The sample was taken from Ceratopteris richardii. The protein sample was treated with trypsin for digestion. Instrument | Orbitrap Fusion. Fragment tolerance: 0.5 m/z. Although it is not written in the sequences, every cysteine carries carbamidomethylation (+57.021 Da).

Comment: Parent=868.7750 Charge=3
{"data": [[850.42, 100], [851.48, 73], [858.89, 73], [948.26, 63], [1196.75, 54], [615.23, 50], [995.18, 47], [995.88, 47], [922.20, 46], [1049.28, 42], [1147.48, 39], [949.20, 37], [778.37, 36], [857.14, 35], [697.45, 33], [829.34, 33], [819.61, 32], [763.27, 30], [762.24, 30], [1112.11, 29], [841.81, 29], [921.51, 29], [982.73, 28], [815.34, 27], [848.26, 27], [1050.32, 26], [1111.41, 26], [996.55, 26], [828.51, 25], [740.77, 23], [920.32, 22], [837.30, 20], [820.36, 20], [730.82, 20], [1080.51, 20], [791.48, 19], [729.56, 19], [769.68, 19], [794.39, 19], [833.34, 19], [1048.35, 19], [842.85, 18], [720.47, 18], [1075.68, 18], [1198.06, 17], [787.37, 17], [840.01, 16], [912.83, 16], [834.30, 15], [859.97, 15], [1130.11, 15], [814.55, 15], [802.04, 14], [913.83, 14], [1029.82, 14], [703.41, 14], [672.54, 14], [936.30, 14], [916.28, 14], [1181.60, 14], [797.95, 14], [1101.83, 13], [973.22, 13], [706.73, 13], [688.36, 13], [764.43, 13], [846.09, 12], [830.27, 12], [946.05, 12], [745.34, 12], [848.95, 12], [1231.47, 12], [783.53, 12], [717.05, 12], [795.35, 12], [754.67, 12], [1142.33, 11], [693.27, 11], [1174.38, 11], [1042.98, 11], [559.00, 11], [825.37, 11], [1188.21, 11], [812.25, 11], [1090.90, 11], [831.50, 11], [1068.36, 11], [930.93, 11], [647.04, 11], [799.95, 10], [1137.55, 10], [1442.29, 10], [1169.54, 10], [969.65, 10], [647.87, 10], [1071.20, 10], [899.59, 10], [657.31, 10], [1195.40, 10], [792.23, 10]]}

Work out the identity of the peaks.
  615.23 y(5)
  762.24 y(6)
  948.26 y(8)
  1049.28 y(9)
  1111.41 y(19)++
  1147.48 y(20)++
  1196.75 y(21)++
  657.31 b(12)++
  778.37 b(14)++
  829.34 b(15)++
  857.14 b(16)++
  922.20 b(17)++
  995.18 b(18)++
  949.20 y(8) 13C
  1050.32 y(9) 13C

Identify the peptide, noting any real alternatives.
VLVAGSNPHQFYELTGEFPTELR
ID confidence: 0.99

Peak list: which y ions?
y5, y6, y8, y9, y19, y20 and y21.

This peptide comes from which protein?
Galactose oxidase (KP509_29G012300, A0A8T2R4N8), residues 396 to 418.